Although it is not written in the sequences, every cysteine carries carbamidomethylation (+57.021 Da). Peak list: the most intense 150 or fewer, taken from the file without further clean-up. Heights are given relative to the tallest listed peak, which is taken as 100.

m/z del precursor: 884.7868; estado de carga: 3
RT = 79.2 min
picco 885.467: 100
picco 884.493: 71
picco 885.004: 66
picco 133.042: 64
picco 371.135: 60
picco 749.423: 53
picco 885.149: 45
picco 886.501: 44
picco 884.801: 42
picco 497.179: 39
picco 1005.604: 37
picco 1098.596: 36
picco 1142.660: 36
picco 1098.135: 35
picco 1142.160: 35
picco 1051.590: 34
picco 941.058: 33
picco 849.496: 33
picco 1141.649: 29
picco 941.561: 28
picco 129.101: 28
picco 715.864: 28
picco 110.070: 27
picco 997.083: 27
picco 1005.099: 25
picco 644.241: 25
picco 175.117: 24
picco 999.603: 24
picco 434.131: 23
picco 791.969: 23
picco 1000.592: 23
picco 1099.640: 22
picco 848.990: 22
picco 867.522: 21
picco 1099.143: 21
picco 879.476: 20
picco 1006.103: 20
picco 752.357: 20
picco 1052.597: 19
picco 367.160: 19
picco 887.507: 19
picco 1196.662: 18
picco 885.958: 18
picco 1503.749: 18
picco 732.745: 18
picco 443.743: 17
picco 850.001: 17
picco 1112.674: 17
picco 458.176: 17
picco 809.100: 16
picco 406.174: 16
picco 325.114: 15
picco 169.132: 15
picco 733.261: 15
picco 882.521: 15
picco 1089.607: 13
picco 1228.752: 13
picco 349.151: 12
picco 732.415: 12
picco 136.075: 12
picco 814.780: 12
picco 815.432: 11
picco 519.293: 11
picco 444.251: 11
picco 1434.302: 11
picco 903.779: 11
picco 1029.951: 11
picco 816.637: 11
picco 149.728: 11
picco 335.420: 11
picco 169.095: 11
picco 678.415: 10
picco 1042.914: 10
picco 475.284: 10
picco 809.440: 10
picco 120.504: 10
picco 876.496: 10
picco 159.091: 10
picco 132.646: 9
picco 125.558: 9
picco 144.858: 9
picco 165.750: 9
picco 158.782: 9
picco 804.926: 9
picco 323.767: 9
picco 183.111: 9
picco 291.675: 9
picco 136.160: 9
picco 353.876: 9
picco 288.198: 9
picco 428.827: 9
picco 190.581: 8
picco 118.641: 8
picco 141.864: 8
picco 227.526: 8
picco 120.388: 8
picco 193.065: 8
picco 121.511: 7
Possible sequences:
- (-17.03)-QVCSGEQLANLDKNILHSFVQLR | 0.99
Modifications: cyclisation to pyroglutamate on the N-terminus
Monoisotopic mass: 2651.3490 Da
Precursor neutral mass: 2651.339 Da
Ions assigned:
y1: 175.117
y2: 288.198
y6: 749.423
y7: 886.501
y7^2: 443.743
y8: 999.603
y9: 1112.674
y13^2: 791.969
y14^2: 848.990
y16^2: 941.058
y17^2: 1005.099
y20^2: 1141.649
b3: 371.135
b4: 458.176
b6: 644.241
y6-NH3: 732.415
y19-NH3^2: 1089.607
b5-H2O: 497.179
a2: 183.111
precursor^3: 884.801
imm. H: 110.070
y14^2 M+1: 849.496
y14^2 M+2: 850.001
y7 M+1: 887.507
y16^2 M+1: 941.561
y17^2 M+1: 1005.604
y17^2 M+2: 1006.103
y20^2 M+1: 1142.160
y20^2 M+2: 1142.660

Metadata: The sample was taken from Homo sapiens. The protein sample was treated with trypsin for digestion. Fragmentation by HCD.